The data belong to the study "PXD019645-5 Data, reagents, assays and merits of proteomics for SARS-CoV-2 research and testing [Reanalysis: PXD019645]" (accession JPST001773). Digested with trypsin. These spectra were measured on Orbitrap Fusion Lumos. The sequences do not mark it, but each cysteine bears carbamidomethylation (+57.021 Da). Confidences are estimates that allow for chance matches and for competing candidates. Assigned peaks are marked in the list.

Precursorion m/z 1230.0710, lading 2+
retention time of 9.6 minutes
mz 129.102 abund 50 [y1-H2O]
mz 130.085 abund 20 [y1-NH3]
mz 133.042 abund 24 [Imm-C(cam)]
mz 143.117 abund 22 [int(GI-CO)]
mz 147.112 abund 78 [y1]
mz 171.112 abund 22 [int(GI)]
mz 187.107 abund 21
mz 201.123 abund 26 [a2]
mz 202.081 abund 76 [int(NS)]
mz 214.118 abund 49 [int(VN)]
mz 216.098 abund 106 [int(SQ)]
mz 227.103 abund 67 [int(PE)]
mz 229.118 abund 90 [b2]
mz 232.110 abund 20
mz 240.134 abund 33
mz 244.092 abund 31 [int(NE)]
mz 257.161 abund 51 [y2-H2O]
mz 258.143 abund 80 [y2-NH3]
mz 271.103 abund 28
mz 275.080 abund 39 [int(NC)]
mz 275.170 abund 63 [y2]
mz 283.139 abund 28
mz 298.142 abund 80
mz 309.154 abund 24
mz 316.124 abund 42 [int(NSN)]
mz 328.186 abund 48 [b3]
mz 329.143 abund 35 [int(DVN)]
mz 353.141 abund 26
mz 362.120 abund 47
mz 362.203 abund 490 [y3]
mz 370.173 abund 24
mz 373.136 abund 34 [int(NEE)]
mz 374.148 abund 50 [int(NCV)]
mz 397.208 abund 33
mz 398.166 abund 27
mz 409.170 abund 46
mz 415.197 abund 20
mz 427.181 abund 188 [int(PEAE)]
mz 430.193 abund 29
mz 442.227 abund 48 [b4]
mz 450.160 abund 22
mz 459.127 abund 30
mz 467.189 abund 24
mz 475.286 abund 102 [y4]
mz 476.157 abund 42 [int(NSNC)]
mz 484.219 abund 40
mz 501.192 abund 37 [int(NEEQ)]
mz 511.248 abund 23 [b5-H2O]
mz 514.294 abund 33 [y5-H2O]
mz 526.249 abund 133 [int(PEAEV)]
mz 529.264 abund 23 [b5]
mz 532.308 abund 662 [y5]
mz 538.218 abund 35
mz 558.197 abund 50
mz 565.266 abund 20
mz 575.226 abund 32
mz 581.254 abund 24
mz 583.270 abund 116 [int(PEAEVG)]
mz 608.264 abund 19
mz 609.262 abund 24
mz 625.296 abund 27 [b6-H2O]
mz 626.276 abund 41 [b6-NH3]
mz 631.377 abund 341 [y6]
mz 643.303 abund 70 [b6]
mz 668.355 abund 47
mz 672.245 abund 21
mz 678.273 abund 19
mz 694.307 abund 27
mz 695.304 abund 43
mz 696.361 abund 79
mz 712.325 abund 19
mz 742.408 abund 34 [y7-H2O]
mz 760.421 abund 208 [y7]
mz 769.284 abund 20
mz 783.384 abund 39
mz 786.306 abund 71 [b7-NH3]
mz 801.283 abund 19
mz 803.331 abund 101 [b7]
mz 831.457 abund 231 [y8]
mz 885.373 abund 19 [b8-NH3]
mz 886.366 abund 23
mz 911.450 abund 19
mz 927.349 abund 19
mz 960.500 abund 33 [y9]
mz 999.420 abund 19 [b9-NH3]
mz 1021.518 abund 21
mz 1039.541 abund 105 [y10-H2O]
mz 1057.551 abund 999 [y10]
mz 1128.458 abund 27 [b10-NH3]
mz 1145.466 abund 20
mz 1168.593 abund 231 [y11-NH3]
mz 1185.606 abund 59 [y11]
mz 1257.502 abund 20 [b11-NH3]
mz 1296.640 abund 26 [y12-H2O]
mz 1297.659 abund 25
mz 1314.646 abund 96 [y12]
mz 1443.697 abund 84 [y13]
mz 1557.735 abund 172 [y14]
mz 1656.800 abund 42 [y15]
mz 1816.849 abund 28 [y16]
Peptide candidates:
- LDVNSNCVNEEQPEAEVGISQK (0.99)
Theoretical neutral mass: 2458.1282 Da
Bond coverage: 20 of 21
Neutral mass: 2458.127 Da
Order taken from the database: L1-D2